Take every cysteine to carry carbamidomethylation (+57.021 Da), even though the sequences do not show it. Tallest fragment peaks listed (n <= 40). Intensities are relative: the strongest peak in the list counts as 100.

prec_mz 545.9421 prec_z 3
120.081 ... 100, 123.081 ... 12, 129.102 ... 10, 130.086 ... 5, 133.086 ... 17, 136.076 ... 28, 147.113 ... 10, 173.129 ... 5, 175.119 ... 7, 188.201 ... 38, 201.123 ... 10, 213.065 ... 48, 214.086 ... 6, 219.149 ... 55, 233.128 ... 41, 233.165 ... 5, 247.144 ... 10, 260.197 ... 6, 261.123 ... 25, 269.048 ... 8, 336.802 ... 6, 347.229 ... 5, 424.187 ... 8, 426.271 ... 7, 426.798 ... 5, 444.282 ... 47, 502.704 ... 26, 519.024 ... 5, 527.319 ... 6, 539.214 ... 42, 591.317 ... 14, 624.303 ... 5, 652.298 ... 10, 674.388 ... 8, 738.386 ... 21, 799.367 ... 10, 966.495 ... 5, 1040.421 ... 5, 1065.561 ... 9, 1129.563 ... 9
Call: FVPYYDLFM(ox)PSLK
Confidence: leaning
Other contenders: FVPYYDIFM(ox)PSLK [doubtful]
Ion assignments for the leading candidate: 120.081 [imm F], 129.102 [y1-H2O], 130.086 [y1-NH3], 136.076 [imm Y], 147.113 [y1], 173.129 [SL-CO internal], 201.123 [SL internal], 219.149 [a2], 233.128 [PY-CO internal], 247.144 [b2], 260.197 [y2], 261.123 [PY internal], 347.229 [y3], 424.187 [PYY internal], 426.271 [y4-H2O], 444.282 [y4], 527.319 [y5-CH4SO], 539.214 [PYYD internal], 591.317 [y5], 652.298 [PYYDL internal], 674.388 [y6-CH4SO], 738.386 [y6], 799.367 [PYYDLF internal], 966.495 [y8], 1065.561 [y9-CH4SO], 1129.563 [y9]

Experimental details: Source species: Homo sapiens. Experimental condition: strain: HEK293; material: cell lysate pull-down (bound fraction); extract: nanotrap immunoprecipitation. Enzyme used for proteolysis: trypsin. Instrument | Q Exactive HF. Processing: isotope clusters collapsed and converted to charge 1; other peaks left as measured.